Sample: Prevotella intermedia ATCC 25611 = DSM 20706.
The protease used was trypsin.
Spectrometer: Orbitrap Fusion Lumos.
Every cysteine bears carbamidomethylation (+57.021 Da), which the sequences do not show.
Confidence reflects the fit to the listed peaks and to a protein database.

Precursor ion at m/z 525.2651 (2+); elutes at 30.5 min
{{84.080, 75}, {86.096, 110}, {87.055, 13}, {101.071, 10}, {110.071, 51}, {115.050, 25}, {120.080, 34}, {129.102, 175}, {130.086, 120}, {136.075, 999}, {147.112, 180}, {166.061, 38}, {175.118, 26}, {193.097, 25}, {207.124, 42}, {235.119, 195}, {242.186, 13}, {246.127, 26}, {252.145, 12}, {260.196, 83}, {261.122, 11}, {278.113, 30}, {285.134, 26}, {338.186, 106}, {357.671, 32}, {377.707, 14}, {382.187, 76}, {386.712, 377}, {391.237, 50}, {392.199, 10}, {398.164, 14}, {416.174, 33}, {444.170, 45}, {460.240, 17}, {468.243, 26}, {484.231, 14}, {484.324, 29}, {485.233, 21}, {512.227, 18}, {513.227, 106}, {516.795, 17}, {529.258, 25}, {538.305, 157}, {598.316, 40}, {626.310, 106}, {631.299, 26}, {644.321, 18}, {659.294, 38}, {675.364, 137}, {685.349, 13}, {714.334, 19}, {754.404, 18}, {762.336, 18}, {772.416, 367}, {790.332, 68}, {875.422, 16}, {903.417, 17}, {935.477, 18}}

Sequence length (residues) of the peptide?
9 residues in total.

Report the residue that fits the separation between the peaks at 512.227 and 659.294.
Peak-to-peak difference 147.067; matches phenylalanine (F), residue mass 147.068.

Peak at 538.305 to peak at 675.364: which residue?
Measured gap 137.059 versus residue mass 137.059: a match to histidine (H).

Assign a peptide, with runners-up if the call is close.
1. GGYPHFMLK: very strong

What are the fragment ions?
imm. K-NH3 84.080
imm. L/I 86.096
a2 87.055
imm. H 110.071
b2 115.050
imm. F 120.080
y1-H2O 129.102
y1-NH3 130.086
imm. Y 136.075
y1 147.112
internal-PH-CO 207.124
internal-PH 235.119
y2-H2O 242.186
y2 260.196
internal-YP 261.122
b3 278.113
internal-HF 285.134
y5^2 338.186
internal-PHF 382.187
y6^2 386.712
y3 391.237
internal-FML 392.199
internal-HFM 416.174
y7^2 468.243
a5 484.231
b5 512.227
internal-PHFM 513.227
internal-HFML 529.258
y4 538.305
internal-PHFML 626.310
a6 631.299
b6 659.294
y5 675.364
a7 762.336
y6 772.416
b7 790.332
a8 875.422
b8 903.417
y7 935.477

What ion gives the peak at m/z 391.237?
The peak at m/z 391.237 is assigned to y3, which represents the last 3 residues (MLK), charge 1+.